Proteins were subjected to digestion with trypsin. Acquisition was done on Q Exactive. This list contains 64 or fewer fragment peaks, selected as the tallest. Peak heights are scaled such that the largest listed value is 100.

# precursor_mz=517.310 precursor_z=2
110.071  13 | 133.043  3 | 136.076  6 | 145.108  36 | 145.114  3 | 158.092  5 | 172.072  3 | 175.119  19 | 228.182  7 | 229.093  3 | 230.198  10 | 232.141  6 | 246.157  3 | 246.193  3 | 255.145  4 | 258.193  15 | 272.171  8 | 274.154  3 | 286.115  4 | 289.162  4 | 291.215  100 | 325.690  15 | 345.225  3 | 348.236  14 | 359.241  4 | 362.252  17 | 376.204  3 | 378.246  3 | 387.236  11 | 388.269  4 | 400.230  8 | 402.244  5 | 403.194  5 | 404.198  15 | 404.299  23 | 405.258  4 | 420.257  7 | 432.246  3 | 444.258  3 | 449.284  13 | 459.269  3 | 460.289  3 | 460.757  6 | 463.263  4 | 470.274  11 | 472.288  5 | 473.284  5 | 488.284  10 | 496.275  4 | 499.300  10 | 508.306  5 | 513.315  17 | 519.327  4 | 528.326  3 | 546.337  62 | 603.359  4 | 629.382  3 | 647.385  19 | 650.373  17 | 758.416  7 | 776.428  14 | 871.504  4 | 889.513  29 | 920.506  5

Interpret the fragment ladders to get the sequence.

For precursor m/z 517.310 and charge 2+: neutral mass 1032.605 Da.

y series, read from the C-terminus, starting from water plus a proton (19.018):
y1 291.215: +272.197 = K(+144.10)
y2 362.252: +71.037 = A
y3 449.284: +87.032 = S
y4 546.337: +97.053 = P
y5 647.385: +101.048 = T
y6 776.428: +129.043 = E
Remaining mass between the last y ion and MH+: 257.18 = L/I with the terminal +144.10

From the N-terminus, the b series, with one proton (1.007) as its origin:
b1 258.193: +257.186 = L/I with the terminal +144.10
b2 387.236: +129.043 = E
b3 488.284: +101.048 = T

Match: [+144.1021]-LETPSAK[+144.1021], calculated mass 1032.606 Da. The masses do not tell L from I, so that choice is not read from the ladders.

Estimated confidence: 99%
Peak labels: 291.22: y1 | 362.25: y2 | 449.28: y3 | 546.34: y4 | 647.39: y5 | 776.43: y6 | 258.19: b1 | 387.24: b2 | 488.28: b3 | 345.23: y2-NH3 | 528.33: y4-H2O | 758.42: y6-H2O | 470.27: b3-H2O | 230.20: a1 | 359.24: a2 | 460.29: a3 | 508.31: precursor-H2O^2 | 145.11: cleaved tag